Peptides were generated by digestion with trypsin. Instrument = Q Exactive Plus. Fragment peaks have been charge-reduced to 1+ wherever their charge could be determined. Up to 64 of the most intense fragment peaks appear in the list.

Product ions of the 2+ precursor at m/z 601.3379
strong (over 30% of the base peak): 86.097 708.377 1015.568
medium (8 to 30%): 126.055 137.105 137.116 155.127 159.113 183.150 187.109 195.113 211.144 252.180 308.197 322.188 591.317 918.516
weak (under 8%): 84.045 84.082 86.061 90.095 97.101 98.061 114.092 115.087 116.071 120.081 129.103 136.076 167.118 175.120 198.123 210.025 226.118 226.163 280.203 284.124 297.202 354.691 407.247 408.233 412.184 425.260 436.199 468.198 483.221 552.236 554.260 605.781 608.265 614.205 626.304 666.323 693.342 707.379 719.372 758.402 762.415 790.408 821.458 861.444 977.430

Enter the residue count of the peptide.
Residues: 12.

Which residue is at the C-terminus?
Lysine, written K.

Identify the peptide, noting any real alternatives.
SVPPIPADQAAK[Label:13C(6)15N(2)] - 0.99

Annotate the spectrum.
84.05 Q-NH3 immonium
86.10 L/I immonium
137.12 y1-H2O
155.13 y1
159.11 a2
167.12 int. PP-CO
183.15 int. PI-CO
187.11 b2
195.11 int. PP
211.14 int. PI
226.16 y2
284.12 int. PAD
297.20 y3
308.20 int. PPI
354.69 y7++
407.25 y4-H2O
408.23 y4-NH3
412.18 int. PADQ
425.26 y4
483.22 int. PADQA
554.26 int. PADQAA
591.32 int. PPIPAD
708.38 y7
821.46 y8
918.52 y9
1015.57 y10

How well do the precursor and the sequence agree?
Theory gives m/z 601.3370; the error is then +1.5 ppm.

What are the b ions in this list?
b2.